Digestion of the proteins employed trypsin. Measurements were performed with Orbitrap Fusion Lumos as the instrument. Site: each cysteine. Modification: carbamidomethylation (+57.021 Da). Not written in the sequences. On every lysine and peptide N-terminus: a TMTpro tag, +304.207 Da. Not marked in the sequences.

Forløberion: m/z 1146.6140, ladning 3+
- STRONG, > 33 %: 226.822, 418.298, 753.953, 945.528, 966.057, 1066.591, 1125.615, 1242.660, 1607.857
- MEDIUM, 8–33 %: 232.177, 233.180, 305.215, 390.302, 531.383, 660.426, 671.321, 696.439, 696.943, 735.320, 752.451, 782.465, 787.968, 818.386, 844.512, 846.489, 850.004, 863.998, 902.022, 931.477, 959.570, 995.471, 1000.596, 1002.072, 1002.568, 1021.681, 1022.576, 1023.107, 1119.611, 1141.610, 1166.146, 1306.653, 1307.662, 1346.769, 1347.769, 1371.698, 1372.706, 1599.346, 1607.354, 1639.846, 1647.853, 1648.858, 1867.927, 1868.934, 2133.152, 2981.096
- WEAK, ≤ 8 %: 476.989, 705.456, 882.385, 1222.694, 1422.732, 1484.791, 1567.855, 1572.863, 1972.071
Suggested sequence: LLEGELKDGYYLEPTILFGQNNM[Oxidation]R
Assignment confidence: firm
Modified residues: oxidation on M23 | Chemical formula: C143[13C]14H247N33[15N]4O46S | Theoretical neutral mass: 3436.8198 Da | Precursor error: +0.1 ppm | Bonds covered: 15 of 23 | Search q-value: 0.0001 | Measured neutral mass: 3436.820 Da | Residues the ladder does not order: G4-E5, P14-I16, G19-R24
Fragment ions:
* 305.22 = cleaved tag
* 390.30 = a1+
* 418.30 = b1+
* 531.38 = b2+
* 660.43 = b3+
* 671.32 = y6-CH4SO+
* 696.44 = b7++
* 696.94 = b7++ M+1
* 735.32 = y6+
* 753.95 = b8++
* 782.47 = b9++
* 818.39 = y7-CH4SO+
* 846.49 = b5+
* 864.00 = b10++
* 882.39 = y7+
* 931.48 = y8-CH4SO+
* 945.53 = b11++
* 959.57 = b6+
* 995.47 = y8+
* 1002.07 = b12++
* 1002.57 = b12++ M+1
* 1066.59 = b13++
* 1242.66 = y11-CH4SO+
* 1306.65 = y11+
* 1307.66 = y11+ M+1
* 1371.70 = y12-CH4SO+
* 1372.71 = y12-CH4SO+ M+1
* 1484.79 = y13-CH4SO+
* 1647.85 = y14-CH4SO+
* 1648.86 = y14-CH4SO+ M+1
* 1867.93 = y16-CH4SO+
* 1868.93 = y16-CH4SO+ M+1